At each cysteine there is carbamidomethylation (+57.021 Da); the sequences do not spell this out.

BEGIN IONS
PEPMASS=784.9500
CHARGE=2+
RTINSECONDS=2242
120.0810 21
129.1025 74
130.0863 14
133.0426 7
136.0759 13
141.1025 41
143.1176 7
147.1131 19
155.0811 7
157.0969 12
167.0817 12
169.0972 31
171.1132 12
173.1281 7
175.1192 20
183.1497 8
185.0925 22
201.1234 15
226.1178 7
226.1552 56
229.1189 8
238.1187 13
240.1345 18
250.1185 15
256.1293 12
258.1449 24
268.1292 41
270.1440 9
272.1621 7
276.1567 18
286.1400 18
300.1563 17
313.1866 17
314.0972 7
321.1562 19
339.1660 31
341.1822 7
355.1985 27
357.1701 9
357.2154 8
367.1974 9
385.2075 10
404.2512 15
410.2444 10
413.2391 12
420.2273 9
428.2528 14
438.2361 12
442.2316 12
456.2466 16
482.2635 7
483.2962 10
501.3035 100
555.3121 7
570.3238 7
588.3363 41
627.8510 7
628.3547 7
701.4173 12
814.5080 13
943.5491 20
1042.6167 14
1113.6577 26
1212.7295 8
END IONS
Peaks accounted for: 129.10 y1-H2O, 130.09 y1-NH3, 141.10 a2, 143.12 int VA-CO, 147.11 y1, 157.10 int PS-CO, 167.08 int PS-H2O, 169.10 b2, 171.11 int VA, 173.13 int TV-CO, 185.09 int PS, 201.12 int TV, 226.16 int PK, 229.12 int VE, 238.12 b3-H2O, 256.13 b3, 258.14 y2-H2O, 268.13 int PST-H2O, 272.16 int TVA, 276.16 y2, 286.14 int PST, 300.16 int AVE, 313.19 int SPK, 339.17 b4-H2O, 355.20 int PKE, 385.21 int PSTV, 404.25 y3, 413.24 int AVEL, 428.25 a5, 438.24 b5-H2O, 442.23 int SPKE, 456.25 b5, 483.30 y4-H2O, 501.30 y4, 555.31 int PSTVAV, 570.32 y5-H2O, 588.34 y5, 701.42 y6, 814.51 y7, 943.55 y8, 1042.62 y9, 1113.66 y10, 1212.73 y11
Proposed peptides:
1. APSTVAVELLSPKEK - 0.99
Modifications: none; Chemical formula: C70H121N17O23; Precursor error: +2.1 ppm; Matched intensity: 80%; Cleavages seen: 13 of 14; Measured neutral mass: 1567.885 Da

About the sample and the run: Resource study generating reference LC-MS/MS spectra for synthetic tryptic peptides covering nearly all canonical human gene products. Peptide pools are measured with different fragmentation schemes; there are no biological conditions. Recorded for this sample: run type: standard. Fragmented by HCD. These are synthetic peptides, not a digest.